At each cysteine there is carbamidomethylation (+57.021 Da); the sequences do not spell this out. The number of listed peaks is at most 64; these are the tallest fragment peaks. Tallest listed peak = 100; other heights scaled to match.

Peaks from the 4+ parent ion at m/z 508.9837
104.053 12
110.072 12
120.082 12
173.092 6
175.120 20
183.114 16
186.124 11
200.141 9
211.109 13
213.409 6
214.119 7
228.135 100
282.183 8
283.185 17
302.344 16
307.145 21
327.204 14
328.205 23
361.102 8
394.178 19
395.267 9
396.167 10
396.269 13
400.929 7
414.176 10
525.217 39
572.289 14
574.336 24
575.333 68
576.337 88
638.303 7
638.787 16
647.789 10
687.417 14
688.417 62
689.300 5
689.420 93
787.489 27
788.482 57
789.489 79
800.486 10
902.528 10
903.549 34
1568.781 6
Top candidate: EFHLIHESGEDTLMSCK
How sure: good
Modifications: only the fixed ones
Formula: C86H133N23O30S2
Mass error: +1.3 ppm
Share of listed intensity explained: 16%
Backbone bonds with an ion: 6 of 16
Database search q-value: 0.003
From protein: Probable proline--tRNA ligase, mitochondrial (AIM10, P39965)
Protein positions: 215-231
Species: Saccharomyces cerevisiae
Precursor neutral mass: 2031.906 Da
Residues the ladder does not order: E1-H3, L4-D11, C16-K17
Peak annotations: 307.145: y2, 394.178: y3, 525.217: y4, 638.303: y5, 414.176: b3, 647.789: b11++, 396.167: b3-H2O, 638.787: b11-H2O++, 689.300: b12-H2O++, 104.053: imm M, 110.072: imm H, 120.082: imm F

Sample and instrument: Sampled organism(s): Saccharomyces cerevisiae. Enzyme: trypsin. Recorded on Orbitrap Exploris 480.